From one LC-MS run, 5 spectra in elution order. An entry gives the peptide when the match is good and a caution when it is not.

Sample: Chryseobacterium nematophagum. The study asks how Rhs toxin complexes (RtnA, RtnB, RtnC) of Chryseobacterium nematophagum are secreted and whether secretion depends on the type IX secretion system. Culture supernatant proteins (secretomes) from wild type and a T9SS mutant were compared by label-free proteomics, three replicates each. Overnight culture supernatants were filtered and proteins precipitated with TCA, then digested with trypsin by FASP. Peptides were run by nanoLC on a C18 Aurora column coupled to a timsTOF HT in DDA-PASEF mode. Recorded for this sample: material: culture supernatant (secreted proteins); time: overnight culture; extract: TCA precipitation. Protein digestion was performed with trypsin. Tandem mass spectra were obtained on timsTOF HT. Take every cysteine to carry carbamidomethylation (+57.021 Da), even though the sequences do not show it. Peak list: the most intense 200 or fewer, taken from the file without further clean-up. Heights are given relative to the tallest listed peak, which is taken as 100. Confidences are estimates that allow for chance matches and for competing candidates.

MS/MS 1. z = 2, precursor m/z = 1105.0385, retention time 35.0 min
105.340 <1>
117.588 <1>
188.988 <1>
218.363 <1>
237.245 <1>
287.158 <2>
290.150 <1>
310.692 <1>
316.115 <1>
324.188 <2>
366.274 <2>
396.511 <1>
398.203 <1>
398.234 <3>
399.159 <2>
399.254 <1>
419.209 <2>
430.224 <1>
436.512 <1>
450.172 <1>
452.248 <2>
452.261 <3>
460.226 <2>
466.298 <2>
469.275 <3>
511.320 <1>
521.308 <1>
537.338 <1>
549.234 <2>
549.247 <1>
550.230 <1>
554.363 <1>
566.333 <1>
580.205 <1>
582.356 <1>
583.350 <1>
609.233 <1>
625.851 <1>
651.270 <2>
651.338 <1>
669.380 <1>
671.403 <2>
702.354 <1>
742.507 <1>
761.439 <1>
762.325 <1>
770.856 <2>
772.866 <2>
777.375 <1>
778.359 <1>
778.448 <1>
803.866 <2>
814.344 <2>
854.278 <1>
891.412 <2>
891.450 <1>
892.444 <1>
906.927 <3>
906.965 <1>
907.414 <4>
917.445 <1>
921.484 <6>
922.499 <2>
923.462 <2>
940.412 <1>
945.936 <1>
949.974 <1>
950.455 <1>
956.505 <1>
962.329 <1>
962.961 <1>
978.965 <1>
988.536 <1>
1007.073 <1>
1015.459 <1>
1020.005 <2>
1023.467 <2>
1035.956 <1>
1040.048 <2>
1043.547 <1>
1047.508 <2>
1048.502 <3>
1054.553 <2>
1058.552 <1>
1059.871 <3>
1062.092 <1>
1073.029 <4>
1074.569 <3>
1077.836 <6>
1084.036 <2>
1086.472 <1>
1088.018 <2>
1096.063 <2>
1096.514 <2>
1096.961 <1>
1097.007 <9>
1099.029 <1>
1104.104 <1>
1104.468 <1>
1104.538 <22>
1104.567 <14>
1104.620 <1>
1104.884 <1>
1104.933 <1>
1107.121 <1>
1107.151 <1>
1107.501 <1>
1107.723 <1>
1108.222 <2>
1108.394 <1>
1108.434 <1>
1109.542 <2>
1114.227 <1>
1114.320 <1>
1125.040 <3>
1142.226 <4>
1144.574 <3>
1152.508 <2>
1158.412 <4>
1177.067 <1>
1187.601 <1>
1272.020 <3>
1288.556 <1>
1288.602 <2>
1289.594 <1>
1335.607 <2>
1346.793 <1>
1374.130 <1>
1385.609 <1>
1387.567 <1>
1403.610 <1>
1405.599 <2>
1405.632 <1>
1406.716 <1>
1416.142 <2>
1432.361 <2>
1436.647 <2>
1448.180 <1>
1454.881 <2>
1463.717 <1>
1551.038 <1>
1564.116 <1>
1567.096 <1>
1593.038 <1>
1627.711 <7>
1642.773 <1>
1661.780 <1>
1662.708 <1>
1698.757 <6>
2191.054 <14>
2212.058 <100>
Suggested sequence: GNILLASHDHEMLQTVCN[+0.9840]R
Est. probability: 0.75
Identified fragments: 1627.711 [y13]; 1698.757 [y14]; 921.484 [b9]; 398.234 [b4]; 1096.514 [parent-NH3(2+)]; 452.248 [b9-H2O(2+)]; 1288.602 [y10]; 814.344 [y13(2+)]; 290.150 [y2]; 669.380 [b7]; 511.320 [b5]; 549.247 [y4]; 778.359 [y6]; 891.450 [y7]; 1058.552 [b10]; 582.356 [b6]; 1385.609 [y11-H2O]; 450.172 [y3]; 762.325 [y12-NH3(2+)]; 1187.601 [b11]; 962.961 [y16(2+)]; 1403.610 [y11]

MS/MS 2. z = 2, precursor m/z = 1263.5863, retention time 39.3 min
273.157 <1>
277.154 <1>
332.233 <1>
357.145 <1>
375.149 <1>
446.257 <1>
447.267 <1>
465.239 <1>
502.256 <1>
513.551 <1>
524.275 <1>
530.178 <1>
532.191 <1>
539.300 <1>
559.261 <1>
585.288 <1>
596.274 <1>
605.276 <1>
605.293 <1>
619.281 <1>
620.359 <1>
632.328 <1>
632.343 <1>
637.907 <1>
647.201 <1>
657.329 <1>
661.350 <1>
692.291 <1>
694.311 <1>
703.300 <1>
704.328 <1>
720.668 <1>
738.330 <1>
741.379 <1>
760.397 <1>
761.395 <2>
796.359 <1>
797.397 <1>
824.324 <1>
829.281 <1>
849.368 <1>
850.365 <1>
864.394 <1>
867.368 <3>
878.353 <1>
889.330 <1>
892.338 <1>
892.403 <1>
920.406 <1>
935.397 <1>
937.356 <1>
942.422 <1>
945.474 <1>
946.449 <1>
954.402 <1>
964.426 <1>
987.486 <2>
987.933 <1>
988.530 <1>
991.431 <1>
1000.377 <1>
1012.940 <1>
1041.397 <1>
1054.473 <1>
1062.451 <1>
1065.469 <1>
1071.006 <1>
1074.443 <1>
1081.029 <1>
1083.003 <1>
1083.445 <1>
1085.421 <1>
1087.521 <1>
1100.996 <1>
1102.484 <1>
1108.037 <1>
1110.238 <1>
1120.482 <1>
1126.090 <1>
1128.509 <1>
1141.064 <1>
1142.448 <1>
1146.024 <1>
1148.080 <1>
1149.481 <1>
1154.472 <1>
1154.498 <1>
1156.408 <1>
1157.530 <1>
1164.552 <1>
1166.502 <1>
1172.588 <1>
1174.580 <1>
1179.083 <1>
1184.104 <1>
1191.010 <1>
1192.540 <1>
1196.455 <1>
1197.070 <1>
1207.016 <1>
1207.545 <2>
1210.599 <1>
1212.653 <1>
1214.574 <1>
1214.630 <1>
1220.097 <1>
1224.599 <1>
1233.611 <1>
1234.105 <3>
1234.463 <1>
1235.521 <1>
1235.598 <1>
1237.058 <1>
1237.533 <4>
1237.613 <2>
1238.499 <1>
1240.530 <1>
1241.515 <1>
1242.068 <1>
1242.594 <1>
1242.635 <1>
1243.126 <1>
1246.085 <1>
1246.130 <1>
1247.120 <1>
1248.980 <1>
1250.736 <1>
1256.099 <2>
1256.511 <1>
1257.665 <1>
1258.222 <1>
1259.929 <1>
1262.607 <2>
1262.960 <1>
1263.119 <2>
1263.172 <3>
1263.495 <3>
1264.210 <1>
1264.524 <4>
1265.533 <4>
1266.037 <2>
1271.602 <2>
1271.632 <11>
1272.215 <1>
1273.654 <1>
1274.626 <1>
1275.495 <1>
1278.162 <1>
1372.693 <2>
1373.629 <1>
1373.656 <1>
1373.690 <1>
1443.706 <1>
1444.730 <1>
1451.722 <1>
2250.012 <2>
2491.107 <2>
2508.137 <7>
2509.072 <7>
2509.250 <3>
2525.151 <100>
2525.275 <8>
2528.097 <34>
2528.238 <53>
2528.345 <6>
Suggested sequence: IYSTSDAESEATPSTPQ[+0.9840]QWDIAK
Est. probability: 0.35
Competing matches: IYSTSDAESEATPSTPQQ[+0.9840]WDIAK (0.20)
Localization is not certain.
Identified fragments (best match): 1271.632 [y11]; 1237.533 [b12-H2O]; 867.368 [b8]; 2250.012 [y21]; 1372.693 [y12]; 760.397 [y6]; 1443.706 [y13]; 1154.498 [b11]; 1083.445 [b10]; 738.330 [b7]; 465.239 [b4]; 1373.690 [y12+i]; 446.257 [y4]; 1174.580 [y10]; 1157.530 [y10-NH3]; 632.343 [y5]; 277.154 [b2]; 849.368 [b8-H2O]; 954.402 [b9]

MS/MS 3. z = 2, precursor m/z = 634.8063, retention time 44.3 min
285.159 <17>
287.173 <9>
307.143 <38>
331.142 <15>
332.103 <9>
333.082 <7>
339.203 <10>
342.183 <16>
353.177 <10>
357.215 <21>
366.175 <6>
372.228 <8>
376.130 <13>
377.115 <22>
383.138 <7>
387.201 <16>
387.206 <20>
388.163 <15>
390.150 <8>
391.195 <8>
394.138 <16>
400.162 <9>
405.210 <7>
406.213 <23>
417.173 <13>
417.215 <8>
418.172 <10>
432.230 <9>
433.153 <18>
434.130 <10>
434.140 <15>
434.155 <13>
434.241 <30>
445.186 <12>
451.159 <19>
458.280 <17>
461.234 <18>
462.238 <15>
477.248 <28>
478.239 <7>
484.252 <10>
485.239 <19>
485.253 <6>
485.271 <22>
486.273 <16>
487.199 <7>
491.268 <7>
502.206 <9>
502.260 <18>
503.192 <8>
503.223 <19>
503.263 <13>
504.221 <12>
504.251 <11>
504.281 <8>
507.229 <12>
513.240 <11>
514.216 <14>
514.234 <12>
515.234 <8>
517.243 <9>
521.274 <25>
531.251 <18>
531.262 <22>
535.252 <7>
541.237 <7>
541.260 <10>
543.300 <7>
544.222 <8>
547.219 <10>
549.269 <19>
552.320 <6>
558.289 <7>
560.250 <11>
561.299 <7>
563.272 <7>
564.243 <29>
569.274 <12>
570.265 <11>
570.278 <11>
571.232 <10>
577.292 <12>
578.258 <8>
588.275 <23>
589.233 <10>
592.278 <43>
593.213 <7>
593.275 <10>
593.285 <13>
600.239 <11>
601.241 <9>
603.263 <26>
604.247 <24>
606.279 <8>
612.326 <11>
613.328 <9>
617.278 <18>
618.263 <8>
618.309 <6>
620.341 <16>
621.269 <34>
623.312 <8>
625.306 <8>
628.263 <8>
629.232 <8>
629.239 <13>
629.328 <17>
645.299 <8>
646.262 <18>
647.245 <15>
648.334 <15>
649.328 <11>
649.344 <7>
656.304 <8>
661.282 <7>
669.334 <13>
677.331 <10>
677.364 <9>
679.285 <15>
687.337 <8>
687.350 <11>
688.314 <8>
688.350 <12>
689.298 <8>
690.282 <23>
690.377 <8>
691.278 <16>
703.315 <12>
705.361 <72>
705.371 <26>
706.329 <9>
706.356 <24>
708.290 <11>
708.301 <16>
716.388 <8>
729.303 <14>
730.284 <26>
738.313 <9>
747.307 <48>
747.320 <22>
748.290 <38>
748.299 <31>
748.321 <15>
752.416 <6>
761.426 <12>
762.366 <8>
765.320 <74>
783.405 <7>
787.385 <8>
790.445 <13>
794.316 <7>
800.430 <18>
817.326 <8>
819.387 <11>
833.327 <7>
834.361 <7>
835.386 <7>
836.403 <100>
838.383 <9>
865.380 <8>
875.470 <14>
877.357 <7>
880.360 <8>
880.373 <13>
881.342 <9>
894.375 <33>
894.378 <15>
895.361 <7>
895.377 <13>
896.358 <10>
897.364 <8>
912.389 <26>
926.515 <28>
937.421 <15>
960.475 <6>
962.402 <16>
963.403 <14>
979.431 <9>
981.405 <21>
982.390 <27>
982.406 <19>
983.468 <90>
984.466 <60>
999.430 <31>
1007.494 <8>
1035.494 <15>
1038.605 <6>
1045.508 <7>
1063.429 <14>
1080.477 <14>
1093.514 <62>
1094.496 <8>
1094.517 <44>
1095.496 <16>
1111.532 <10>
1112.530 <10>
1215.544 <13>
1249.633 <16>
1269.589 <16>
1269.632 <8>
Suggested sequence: GVQ[+0.9840]FMLDAVCK
Est. probability: 0.90
Competing matches: GVQFMLDAVCK with an M+1 precursor (0.05)
The extra dalton could be deamidation or an isotope peak.
Identified fragments (best match): 836.403 [y7]; 983.468 [y8]; 705.361 [y6]; 984.466 [y8+i]; 592.278 [y5]; 307.143 [y2]; 564.243 [b5]; 477.248 [y4]; 406.213 [y3]; 1095.496 [y9-NH3]; 331.142 [int. AVC]; 593.285 [y5+i]; 507.229 [int. VQ[+0.9840]FM]; 819.387 [y7-NH3]; 687.350 [y6-H2O]; 677.331 [b6]; 547.219 [b5-NH3]; 1094.496 [y9-H2O]

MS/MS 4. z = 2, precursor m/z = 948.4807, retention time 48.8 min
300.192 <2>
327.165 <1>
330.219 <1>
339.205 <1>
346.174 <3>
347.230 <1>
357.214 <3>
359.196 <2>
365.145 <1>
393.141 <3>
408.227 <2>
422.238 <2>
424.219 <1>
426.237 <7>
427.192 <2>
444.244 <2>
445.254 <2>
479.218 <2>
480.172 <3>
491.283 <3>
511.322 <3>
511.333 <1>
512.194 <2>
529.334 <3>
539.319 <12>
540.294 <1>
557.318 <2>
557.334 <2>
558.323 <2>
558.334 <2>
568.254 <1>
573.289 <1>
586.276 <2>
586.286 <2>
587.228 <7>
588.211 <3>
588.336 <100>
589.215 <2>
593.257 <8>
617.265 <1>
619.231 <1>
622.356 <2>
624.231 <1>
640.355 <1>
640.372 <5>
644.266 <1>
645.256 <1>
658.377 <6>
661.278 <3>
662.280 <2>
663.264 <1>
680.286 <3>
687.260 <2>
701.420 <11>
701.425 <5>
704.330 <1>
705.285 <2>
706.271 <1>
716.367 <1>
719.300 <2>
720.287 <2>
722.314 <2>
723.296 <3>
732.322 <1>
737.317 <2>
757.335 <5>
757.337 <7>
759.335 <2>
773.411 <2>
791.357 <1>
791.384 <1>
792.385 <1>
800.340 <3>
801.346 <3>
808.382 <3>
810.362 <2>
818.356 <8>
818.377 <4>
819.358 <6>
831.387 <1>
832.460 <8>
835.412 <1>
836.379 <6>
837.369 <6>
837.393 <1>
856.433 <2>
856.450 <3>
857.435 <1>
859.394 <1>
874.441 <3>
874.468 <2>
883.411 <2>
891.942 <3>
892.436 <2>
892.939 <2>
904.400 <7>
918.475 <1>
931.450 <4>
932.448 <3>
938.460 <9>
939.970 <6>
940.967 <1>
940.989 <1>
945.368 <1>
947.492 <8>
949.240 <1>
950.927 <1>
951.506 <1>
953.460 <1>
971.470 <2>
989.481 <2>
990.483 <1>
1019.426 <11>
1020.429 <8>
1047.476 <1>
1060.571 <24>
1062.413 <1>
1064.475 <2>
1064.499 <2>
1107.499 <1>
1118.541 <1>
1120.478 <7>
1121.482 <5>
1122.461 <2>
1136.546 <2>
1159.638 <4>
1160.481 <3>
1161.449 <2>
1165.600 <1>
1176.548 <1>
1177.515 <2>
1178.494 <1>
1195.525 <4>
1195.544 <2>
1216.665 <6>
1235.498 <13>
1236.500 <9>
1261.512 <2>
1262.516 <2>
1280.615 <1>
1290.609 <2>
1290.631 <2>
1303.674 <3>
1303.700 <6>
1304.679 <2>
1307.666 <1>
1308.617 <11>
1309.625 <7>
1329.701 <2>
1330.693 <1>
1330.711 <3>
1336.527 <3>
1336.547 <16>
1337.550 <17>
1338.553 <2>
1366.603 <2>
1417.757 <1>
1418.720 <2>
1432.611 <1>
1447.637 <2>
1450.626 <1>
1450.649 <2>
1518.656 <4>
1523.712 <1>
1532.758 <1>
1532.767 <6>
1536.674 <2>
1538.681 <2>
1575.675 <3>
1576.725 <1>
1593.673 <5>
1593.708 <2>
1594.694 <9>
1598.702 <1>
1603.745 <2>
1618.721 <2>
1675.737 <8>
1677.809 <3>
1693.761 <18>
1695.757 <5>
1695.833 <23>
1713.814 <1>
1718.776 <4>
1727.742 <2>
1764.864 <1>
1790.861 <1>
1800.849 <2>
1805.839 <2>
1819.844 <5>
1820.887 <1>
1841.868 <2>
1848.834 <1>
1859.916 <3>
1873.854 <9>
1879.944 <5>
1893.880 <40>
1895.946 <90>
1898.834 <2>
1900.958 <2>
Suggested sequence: ISYNN[+0.9840]SGVLDMIPGSTVK
Est. probability: 0.70
Competing matches: ISYN[+0.9840]NSGVLDMIPGSTVK (0.25)
Localization is not certain.
Identified fragments (best match): 588.336 [y6]; 1895.946 [parent]; 1060.571 [y10]; 1695.833 [y16]; 701.420 [y7]; 1308.617 [b12]; 832.460 [y8]; 593.257 [b5]; 1309.625 [b12+i]; 1532.767 [y15]; 836.379 [b8]; 939.970 [parent-NH3(2+)]; 1303.700 [y13]; 1216.665 [y12]; 931.450 [b9-H2O]; 1159.638 [y11]; 1195.525 [b11]; 818.377 [b8-H2O]; 808.382 [a8]; 346.174 [b3-H2O]; 357.214 [int. SGVL]; 480.172 [int. SYNN[+0.9840]]; 932.448 [b9-H2O+i]; 1677.809 [y16-H2O]; 680.286 [b6]; 891.942 [y17(2+)]; 491.283 [y5]; 393.141 [int. YNN[+0.9840]]; 737.317 [b7]; 1177.515 [b11-H2O]; 892.939 [y17(2+)+2i]; 719.300 [b7-H2O]; 1290.609 [b12-H2O]; 883.411 [y17-NH3(2+)]; 1418.720 [y14]; 892.436 [y17(2+)+i]; 720.287 [b7-NH3]; 1064.499 [b10]; 1764.864 [y17-H2O]; 1280.615 [a12]; 365.145 [int. SYN]; 1178.494 [b11-NH3]; 1047.476 [b10-NH3]; 663.264 [b6-NH3]; 347.230 [y3]

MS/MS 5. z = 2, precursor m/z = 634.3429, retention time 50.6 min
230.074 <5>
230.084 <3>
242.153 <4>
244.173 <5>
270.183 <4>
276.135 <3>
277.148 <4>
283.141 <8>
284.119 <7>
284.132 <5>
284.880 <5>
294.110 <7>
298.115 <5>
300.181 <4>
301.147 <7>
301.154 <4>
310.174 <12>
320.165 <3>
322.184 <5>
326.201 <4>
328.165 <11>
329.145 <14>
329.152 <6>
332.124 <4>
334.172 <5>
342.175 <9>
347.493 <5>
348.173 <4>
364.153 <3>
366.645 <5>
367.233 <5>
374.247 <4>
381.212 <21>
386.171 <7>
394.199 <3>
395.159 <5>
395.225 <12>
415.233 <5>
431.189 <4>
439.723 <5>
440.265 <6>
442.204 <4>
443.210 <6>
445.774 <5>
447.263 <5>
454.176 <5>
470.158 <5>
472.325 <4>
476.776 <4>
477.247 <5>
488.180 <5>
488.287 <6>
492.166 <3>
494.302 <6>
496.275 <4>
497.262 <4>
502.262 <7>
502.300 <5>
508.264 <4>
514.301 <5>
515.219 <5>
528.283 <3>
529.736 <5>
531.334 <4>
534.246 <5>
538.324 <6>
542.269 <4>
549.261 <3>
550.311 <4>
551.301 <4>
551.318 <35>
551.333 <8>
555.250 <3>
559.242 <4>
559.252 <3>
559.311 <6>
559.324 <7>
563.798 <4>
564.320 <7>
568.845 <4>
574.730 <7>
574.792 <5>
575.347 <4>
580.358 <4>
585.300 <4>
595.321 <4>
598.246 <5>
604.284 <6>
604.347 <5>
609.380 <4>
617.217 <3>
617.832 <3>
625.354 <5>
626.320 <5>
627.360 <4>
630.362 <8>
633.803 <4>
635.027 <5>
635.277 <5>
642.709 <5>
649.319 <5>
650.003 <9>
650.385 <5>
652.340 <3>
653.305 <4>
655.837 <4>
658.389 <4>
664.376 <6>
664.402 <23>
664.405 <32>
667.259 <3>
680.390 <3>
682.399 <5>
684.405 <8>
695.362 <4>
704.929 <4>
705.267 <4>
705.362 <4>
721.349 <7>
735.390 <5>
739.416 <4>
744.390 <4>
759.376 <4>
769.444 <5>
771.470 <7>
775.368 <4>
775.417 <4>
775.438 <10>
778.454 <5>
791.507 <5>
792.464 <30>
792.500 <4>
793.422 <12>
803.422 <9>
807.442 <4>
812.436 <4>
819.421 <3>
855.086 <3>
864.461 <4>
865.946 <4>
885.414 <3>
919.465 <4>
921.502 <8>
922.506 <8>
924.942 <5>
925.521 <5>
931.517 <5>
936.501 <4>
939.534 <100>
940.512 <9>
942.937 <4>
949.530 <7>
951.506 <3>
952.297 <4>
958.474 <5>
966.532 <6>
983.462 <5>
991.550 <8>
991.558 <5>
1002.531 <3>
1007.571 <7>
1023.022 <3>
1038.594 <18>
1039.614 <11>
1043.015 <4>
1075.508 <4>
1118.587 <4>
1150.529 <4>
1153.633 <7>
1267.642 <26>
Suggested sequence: N[+0.9840]NVFQIGLAYK
Est. probability: 0.50
Competing matches: NN[+0.9840]VFQIGLAYK (0.45)
Localization is not certain.
Identified fragments (best match): 939.534 [y8]; 551.318 [y5]; 792.464 [y7]; 664.402 [y6]; 381.212 [y3]; 1038.594 [y9]; 329.145 [b3]; 310.174 [y2]; 775.438 [y7-NH3]; 922.506 [y8-NH3]; 301.147 [a3]; 488.287 [int. VFQI]; 494.302 [y4]; 604.284 [b5]; 230.074 [b2]